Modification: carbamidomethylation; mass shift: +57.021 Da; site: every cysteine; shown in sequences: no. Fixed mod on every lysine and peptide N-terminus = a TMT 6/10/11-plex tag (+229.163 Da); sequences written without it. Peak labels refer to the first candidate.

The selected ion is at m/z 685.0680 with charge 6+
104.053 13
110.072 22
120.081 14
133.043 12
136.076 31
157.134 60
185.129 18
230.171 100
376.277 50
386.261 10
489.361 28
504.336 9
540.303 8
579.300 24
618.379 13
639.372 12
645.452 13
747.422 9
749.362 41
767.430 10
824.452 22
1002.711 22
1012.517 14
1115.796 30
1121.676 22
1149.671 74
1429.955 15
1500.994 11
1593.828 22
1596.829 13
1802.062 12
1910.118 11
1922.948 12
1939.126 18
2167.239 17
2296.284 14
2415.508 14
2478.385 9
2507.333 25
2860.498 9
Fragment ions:
376.277,y1
489.361,y2
645.452,y4
1002.711,y5
1115.796,y6
1429.955,y10
1500.994,y11
579.300,b3
1149.671,b6
2860.498,b22-NH3
1121.676,a6
120.081,imm(F)
133.043,imm(C(cam))
230.171,intact tag
Matches:
#1 SFDVNKPGCEVDDLKGGVAGGSILKGVLK	0.90
Formula: C169[13C]20H315N40[15N]5O52S
Error: +0.3 ppm
Bond coverage: 9 of 28
Observed mass: 4104.364 Da
Order not fixed by the main ion series: S1-D3, V4-K6, P7-V18, G20-I23, G26-V27

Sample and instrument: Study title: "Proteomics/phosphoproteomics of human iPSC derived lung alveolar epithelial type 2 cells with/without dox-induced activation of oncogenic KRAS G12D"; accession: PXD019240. The sample comes from Homo sapiens. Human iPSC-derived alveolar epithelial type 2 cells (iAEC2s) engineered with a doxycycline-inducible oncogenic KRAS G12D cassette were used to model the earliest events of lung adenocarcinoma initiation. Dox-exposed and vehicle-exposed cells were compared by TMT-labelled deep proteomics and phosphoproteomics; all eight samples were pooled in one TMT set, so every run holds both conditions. Recorded for this sample: strain: iPSC line with NKX2-1 GFP and SFTPC tdTomato reporters; material: iPSC-derived alveolar epithelial type 2 cells; genotype: doxycycline-inducible KRAS G12D in AAVS1; extract: whole proteome; tmt mix: doxycycline vs vehicle. Enzymatic digestion was performed using trypsin. What were the spectra measured on? Q Exactive HF-X. Charge deconvolution was applied to those fragments whose charge was readable.